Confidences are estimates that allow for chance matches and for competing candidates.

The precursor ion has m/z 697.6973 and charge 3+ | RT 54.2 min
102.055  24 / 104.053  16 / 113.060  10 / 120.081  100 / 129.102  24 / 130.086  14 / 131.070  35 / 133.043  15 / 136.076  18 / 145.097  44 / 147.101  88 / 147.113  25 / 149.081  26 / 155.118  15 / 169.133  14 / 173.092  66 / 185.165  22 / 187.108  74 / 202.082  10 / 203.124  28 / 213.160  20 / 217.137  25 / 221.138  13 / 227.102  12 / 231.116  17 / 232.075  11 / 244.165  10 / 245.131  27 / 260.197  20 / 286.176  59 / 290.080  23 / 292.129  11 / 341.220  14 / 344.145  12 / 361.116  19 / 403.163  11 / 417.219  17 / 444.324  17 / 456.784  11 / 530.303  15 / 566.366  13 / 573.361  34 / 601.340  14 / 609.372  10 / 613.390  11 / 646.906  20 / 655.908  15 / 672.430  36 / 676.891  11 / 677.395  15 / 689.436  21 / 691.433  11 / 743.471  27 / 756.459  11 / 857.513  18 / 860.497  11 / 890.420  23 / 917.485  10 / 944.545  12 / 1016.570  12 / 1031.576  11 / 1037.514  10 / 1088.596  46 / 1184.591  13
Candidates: {"TALMLAC(cam)EIGSSNAVEALIK": "secure, 99%"}
Modified residues: carbamidomethylation on C7
Mass error: -2.4 ppm
Protein match: Ankycorbin (RAI14, Q9P0K7)
Position in protein: 187-206
Precursor neutral mass: 2090.070 Da
Stretches of unproven order: T1-A2, C7-E8, A17-L18
Explained peaks: [(173.092, "b_2+"), (286.176, "b_3+"), (1088.596, "y_11+"), (145.097, "a_2+"), (672.430, "y_6+"), (573.361, "y_5+"), (743.471, "y_7+"), (147.113, "y_1+"), (129.102, "y_1-H2O+"), (102.055, "Imm-E"), (890.420, "b_8+"), (260.197, "y_2+"), (361.116, "internal AC(cam)E"), (857.513, "y_8+"), (444.324, "y_4+"), (417.219, "b_4+"), (104.053, "Imm-M"), (133.043, "Imm-C(cam)"), (530.303, "b_5+"), (130.086, "y_1-NH3+"), (601.340, "b_6+"), (944.545, "y_9+"), (1031.576, "y_10+"), (403.163, "internal C(cam)EI")]

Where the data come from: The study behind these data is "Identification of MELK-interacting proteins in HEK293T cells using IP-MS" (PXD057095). The sample was taken from Homo sapiens. Digested with trypsin. Instrument and fragmentation method: Q Exactive HF, HCD.